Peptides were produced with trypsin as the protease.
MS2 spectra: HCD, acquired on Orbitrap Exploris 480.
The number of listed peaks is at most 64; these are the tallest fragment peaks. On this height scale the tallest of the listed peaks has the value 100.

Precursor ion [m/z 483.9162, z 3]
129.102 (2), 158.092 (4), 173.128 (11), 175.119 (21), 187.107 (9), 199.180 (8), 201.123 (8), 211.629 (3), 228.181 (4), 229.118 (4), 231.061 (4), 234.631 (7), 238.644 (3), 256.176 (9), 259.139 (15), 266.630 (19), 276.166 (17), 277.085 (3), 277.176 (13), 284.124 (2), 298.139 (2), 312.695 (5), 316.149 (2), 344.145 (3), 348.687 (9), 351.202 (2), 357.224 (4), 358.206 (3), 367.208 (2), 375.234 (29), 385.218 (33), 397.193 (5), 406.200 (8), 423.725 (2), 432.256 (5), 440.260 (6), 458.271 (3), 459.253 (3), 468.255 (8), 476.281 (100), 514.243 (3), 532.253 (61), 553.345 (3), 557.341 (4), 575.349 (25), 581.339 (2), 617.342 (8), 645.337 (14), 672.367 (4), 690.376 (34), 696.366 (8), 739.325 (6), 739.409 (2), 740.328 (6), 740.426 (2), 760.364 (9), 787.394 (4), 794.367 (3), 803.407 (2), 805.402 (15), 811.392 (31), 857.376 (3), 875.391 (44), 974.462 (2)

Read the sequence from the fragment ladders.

The precursor is at m/z 483.9162, its charge is 3+, and its neutral mass is 1448.727 Da.

y series, C-terminal end first, starting from the mass of water plus a proton (19.018):
y1 175.119: +156.101 = R
y2 276.166: +101.047 = T
y3 375.234: +99.068 = V
y4 476.281: +101.047 = T
y5 575.349: +99.068 = V
y6 690.376: +115.027 = D
y7 805.402: +115.026 = D
From the end of the y ladder to the whole peptide (MH+): 644.33 = residues not identified by this step

b ions: N-terminus first, starting mass one proton (1.007):
b2 256.176: +255.169 = possibly R + V (order not shown)
b3 385.218: +129.042 = E
b4 532.253: +147.035 = M(+15.99)
b5 645.337: +113.084 = L/I
b6 760.364: +115.027 = D
b7 875.391: +115.027 = D
b8 974.462: +99.071 = V

Together the steps give <255.169>EM[Oxidation]LDDVTVTR, with each open stretch written as its mass. Read L as L or I.

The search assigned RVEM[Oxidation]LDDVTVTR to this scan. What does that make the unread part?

RV accounts for the 255.169 gap (calc. 255.170).
Total: 1448.729 Da calculated, 1448.727 Da from the precursor.

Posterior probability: 99%
Peak identities: [(476.281, "y4"), (532.253, "b4"), (875.391, "b7"), (690.376, "y6"), (385.218, "b3"), (811.392, "b7-CH4SO"), (375.234, "y3"), (575.349, "y5"), (175.119, "y1"), (266.630, "b4^2"), (276.166, "y2"), (259.139, "y2-NH3"), (805.402, "y7"), (645.337, "b5"), (173.128, "internal VT-CO"), (256.176, "b2"), (760.364, "b6"), (617.342, "a5"), (468.255, "b4-CH4SO"), (696.366, "b6-CH4SO"), (201.123, "internal VT"), (229.118, "internal VE"), (672.367, "y6-H2O"), (158.092, "y1-NH3"), (357.224, "a3"), (787.394, "y7-H2O"), (231.061, "internal DD"), (228.181, "a2"), (557.341, "y5-H2O"), (857.376, "b7-H2O"), (238.644, "y4^2"), (458.271, "y4-H2O"), (514.243, "b4-H2O"), (358.206, "y3-NH3"), (459.253, "y4-NH3"), (344.145, "internal LDD"), (277.085, "internal EM[Oxidation]"), (581.339, "b5-CH4SO"), (974.462, "b8"), (298.139, "internal DVT-H2O"), (316.149, "internal DVT"), (367.208, "b3-H2O")]